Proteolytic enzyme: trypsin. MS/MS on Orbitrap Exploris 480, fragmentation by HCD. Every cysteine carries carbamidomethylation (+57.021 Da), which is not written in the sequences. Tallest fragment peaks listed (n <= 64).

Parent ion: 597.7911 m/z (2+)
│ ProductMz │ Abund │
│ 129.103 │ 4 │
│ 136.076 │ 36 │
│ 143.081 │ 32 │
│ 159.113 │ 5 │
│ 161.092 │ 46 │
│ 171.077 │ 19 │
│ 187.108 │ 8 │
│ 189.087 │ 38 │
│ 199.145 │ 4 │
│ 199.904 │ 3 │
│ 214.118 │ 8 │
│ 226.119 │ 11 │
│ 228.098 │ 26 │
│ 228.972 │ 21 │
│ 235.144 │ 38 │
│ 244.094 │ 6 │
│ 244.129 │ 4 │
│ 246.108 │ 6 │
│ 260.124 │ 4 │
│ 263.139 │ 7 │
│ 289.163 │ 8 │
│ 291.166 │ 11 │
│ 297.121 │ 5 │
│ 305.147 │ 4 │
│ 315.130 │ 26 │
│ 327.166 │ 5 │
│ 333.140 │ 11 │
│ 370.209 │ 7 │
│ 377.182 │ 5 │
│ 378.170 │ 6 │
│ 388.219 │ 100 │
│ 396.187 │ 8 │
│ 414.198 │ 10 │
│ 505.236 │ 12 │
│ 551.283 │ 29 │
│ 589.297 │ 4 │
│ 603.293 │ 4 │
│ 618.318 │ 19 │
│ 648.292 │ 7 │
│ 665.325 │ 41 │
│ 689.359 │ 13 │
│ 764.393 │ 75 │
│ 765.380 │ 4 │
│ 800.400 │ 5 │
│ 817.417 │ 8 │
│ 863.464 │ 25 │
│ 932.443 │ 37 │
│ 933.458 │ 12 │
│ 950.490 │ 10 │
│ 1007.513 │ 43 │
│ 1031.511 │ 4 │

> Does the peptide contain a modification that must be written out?
None.

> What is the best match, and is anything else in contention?
YVDQAISEGGR [near certain]

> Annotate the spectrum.
mz,ion
136.076,immonium Y
235.144,a2
244.094,internal EGG
263.139,b2
289.163,y3
315.130,internal DQA
378.170,b3
414.198,internal VDQA
505.236,y5
618.318,y6
689.359,y7
817.417,y8
932.443,y9
1031.511,y10
Probably co-isolated: STGSVVNYPSGK/2 at m/z 598.30, with b2 189.087, b3 246.108, y3 291.166, b4 333.140, y4 388.219, y5 551.283, y6 665.325, y7 764.393, y8 863.464, y9 950.490, y10 1007.513